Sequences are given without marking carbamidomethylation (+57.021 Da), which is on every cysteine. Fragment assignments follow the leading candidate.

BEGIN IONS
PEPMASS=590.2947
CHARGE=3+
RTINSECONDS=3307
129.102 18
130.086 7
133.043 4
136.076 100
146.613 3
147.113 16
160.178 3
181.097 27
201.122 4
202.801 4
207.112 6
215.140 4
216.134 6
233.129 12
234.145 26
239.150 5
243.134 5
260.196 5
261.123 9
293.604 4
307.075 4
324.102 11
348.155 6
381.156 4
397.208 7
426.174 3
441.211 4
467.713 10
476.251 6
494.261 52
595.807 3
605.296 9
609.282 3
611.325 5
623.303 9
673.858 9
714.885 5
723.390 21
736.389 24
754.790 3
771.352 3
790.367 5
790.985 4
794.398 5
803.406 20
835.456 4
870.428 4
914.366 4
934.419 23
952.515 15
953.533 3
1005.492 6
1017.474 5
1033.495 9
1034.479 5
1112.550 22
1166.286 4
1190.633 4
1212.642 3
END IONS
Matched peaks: 147.113 y1 +K, 234.145 y2 +S, 397.208 y3 +Y, 494.261 y4 +P, 623.303 y5 +E, 736.389 y6 +L, 835.456 y7 +V, 595.807 y11^2, 673.858 y12^2 +R, 723.390 y13^2 +V, 803.406 y14^2 +C, 324.102 b2 +YC, 790.367 b6, 934.419 b8 +SG, 467.713 b8^2, 1033.495 b9 +V, 129.102 y1-H2O, 130.086 y1-NH3, 216.134 y2-H2O, 476.251 y4-H2O, 605.296 y5-H2O, 794.398 y14-H2O^2, 1005.492 a9, 215.140 int(LE-CO), 233.129 int(PY-CO), 243.134 int(LE), 261.123 int(PY), 348.155 int(PYS), 133.043 C(cam) immonium, 136.076 Y immonium
Top candidate: YCVRPNSGVLEPYSK (very strong)
Monoisotopic mass: 1767.8614 Da; Error: +0.5 ppm; Matched intensity: 73%; Protein: Vesicle-associated membrane protein/synaptobrevin-binding protein isoform X1 (LOC113494037, A0A7E5VI16); Protein's organism: Trichoplusia ni; Measured neutral mass: 1767.862 Da; Order taken from the database: P5-N6, S7-G8

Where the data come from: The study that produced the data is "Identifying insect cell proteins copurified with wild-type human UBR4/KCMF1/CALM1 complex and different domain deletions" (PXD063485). The sample originates from Trichoplusia ni. Sample conditions: strain: High Five cells; material: purified recombinant human UBR4/KCMF1/CALM1 complex with copurified insect proteins; extract: HisTrap affinity and size-exclusion purification. Cleaved with trypsin. These are HCD spectra acquired on Orbitrap Exploris 480.